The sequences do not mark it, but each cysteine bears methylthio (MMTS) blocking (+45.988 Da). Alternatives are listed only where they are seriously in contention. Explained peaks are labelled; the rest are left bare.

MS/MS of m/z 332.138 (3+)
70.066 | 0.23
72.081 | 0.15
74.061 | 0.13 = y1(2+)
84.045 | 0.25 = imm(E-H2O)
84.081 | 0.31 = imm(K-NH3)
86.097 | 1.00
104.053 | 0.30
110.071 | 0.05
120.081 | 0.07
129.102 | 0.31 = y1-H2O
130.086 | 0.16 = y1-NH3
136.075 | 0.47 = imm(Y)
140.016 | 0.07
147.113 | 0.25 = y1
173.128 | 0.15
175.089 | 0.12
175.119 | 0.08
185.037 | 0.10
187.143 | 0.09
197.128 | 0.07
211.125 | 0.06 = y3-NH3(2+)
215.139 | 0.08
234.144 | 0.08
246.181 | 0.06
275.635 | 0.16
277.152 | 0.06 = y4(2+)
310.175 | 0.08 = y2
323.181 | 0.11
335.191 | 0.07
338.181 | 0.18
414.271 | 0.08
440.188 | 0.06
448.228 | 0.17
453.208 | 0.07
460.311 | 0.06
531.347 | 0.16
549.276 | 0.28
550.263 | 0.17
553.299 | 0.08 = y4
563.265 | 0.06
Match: ECYDKYK
Probability: 95%
Matched intensity: 33% | Bond coverage: 3 of 6 | Organism: Saccharomyces cerevisiae | Observed mass: 993.392 Da

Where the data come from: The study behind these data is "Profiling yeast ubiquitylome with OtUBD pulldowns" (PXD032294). Species of origin: Saccharomyces cerevisiae. Sample conditions: material: whole cell lysate, affinity pulldown eluate; medium: YPD; time: mid-exponential phase. The digest was prepared with trypsin. Spectrometer: Q Exactive.